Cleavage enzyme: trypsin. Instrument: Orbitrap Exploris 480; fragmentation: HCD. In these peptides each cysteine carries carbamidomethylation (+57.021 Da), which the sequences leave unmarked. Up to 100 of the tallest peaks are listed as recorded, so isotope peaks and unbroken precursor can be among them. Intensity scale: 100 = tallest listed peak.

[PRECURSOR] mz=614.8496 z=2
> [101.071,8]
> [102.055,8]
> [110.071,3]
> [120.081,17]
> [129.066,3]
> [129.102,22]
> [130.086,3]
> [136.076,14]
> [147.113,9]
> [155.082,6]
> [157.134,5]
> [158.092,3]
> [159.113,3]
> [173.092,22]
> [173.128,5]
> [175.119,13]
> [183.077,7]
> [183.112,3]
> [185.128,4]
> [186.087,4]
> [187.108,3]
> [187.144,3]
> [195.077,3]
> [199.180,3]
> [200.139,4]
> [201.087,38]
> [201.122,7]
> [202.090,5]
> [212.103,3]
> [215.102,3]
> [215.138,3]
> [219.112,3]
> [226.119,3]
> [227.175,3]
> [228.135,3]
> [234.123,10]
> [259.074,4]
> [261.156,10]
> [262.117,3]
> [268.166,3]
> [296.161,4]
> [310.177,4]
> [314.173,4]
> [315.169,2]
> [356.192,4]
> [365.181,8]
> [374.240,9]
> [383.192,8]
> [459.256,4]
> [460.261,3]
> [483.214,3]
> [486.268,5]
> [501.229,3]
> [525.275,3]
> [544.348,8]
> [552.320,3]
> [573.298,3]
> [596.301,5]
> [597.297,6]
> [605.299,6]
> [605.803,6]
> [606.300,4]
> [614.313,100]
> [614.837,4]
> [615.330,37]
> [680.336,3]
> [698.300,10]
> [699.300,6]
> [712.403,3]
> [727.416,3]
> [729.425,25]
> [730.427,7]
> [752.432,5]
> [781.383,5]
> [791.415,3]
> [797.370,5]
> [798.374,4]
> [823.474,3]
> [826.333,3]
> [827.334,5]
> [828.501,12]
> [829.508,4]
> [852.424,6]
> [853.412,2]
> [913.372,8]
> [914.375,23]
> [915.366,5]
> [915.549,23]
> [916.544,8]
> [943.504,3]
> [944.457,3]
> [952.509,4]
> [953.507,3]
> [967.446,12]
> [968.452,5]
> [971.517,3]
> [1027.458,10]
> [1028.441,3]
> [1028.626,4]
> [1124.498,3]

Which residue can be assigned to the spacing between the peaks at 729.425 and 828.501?
The spacing comes out at 99.076. That corresponds to valine (V), residue mass 99.068.

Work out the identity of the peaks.
147.11: y1; 261.16: y2; 374.24: y3; 544.35: y5; 729.43: y7; 828.50: y8; 1028.63: y10; 201.09: b2; 314.17: b3; 129.10: y1-H2O; 130.09: y1-NH3; 712.40: y7-NH3; 183.08: b2-H2O; 296.16: b3-H2O; 383.19: b4-H2O; 596.30: b6-H2O; 597.30: b6-NH3; 102.06: a1; 173.09: a2; 356.19: NAGI internal; 202.09: b2 13C; 730.43: y7 13C; 829.51: y8 13C

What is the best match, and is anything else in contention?
EALSVNAGIINK (99%)